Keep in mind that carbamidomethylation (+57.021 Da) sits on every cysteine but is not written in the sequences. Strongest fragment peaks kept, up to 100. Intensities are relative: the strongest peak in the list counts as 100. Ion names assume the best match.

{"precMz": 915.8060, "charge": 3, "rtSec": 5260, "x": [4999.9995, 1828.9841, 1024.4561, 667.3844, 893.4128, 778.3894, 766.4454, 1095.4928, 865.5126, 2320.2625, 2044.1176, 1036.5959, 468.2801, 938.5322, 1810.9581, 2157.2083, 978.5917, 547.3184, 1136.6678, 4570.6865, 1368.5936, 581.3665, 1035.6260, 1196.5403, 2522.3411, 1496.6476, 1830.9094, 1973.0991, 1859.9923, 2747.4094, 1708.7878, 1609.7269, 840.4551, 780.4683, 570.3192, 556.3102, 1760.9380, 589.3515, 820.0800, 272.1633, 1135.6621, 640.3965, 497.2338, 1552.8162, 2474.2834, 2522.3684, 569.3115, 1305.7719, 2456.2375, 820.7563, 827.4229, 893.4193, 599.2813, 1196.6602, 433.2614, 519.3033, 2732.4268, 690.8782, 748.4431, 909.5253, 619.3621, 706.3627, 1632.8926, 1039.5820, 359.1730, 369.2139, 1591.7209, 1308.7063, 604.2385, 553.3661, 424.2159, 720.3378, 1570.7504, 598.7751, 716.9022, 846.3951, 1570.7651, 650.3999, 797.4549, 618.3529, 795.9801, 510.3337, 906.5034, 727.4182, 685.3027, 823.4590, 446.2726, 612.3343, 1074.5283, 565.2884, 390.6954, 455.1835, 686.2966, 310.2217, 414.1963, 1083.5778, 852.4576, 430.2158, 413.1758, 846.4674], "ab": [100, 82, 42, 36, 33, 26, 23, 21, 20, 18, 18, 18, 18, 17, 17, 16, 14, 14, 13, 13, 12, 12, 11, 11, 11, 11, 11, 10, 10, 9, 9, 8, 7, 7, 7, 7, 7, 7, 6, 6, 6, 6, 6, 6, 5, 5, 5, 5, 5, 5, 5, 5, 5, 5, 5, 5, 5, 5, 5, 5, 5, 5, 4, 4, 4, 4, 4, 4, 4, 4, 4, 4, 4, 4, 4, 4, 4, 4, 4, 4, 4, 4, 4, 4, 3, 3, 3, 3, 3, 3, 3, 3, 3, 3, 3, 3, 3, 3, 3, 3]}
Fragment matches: b3 at 272.16 | b4 at 369.21 | y4 at 446.27 | b5 at 468.28 | y5 at 547.32 | b6 at 581.37 | y11^2+ at 598.78 | y11^2+ M+1 at 599.28 | y6 at 618.35 | y7 at 778.39 | y17-17^2+ at 846.40 | y8 at 893.41 | b10 at 938.53 | y9 at 1024.46 | y10 at 1095.49 | b12 at 1136.67 | y11 at 1196.54 | y13 at 1368.59 | y15 at 1496.65 | y16-18 at 1591.72 | y16 at 1609.73 | b18-18 at 1632.89 | y17 at 1708.79 | y25-18 at 2456.24
Peptide: ASLPVLSGNVVVLGAGDTAMDCATSAIR, low, 60% / SALPVLSGNVVVLGAGDTAMDCATSAIR, very low, 35%
The fragments do not clearly separate these candidates.
Measured neutral mass: 2744.396 Da

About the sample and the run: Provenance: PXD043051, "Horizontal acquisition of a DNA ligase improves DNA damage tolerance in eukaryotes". Sample: Adineta vaga. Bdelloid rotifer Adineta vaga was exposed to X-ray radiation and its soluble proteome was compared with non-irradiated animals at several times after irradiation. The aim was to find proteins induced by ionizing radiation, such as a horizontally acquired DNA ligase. Protein digestion was performed with trypsin. MS used: timsTOF Pro.